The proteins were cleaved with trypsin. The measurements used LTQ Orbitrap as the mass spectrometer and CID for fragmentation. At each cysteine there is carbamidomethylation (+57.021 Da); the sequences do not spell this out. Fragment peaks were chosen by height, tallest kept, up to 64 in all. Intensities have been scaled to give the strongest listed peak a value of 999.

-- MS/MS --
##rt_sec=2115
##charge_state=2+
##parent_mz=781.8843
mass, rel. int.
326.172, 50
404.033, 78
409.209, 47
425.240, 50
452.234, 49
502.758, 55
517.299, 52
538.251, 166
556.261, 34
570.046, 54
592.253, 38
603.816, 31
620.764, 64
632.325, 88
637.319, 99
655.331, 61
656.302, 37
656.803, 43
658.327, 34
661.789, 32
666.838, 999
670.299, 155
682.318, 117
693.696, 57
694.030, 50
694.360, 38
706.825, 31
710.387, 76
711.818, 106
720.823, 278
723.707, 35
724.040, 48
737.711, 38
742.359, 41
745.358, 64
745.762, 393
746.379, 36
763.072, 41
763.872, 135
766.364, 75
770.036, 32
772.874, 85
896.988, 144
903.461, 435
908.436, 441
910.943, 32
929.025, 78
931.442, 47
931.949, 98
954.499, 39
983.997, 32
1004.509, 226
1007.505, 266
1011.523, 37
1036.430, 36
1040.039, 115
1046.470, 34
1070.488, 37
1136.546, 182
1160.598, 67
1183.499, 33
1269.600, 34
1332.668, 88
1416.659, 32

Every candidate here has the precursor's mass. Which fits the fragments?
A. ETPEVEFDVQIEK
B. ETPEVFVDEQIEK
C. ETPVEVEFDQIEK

Best fit: C

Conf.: 0.99
Ion assignments: int PVE = 326.172 | b4-H2O = 409.209 | int PVEV = 425.240 | y4 = 517.299 | b5-H2O = 538.251 | b5 = 556.261 | y5 = 632.325 | b6-H2O = 637.319 | b6 = 655.331 | y11-NH3 2+ = 658.327 | y11 2+ = 666.838 | b7-H2O = 766.364 | precursor-H2O 2+ = 772.874 | y7 = 908.436 | b8 = 931.442 | y8 = 1007.505 | b9 = 1046.470 | y9 = 1136.546 | b11-H2O = 1269.600 | y11 = 1332.668 | b12 = 1416.659